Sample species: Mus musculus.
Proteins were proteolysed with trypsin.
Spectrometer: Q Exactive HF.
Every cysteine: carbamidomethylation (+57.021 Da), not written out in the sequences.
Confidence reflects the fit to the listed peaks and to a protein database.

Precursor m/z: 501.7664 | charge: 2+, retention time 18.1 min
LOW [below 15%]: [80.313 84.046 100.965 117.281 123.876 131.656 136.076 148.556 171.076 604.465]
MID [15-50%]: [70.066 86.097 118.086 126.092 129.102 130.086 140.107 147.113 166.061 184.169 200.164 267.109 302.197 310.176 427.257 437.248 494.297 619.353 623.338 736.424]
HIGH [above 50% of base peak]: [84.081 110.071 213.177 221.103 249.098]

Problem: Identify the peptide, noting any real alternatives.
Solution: EHIEK(+56.03)YK
Est. probability: 90%
Next best: none close

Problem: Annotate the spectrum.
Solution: {"b2-H2O": 249.098, "imm. K-NH3": 84.081, "imm. H": 110.071, "b2": 267.109, "y2": 310.176, "y5": 736.424, "y1-H2O": 129.102, "y4": 623.338, "y6++": 437.248, "y3": 494.297, "int. IEK(+56.03)": 427.257, "imm. L/I": 86.097, "y1": 147.113, "y1-NH3": 130.086, "imm. Y": 136.076, "imm. E-H2O": 84.046}

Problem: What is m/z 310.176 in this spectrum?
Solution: It is y2 at m/z 310.176: the last 2 residues (YK), charge 1+.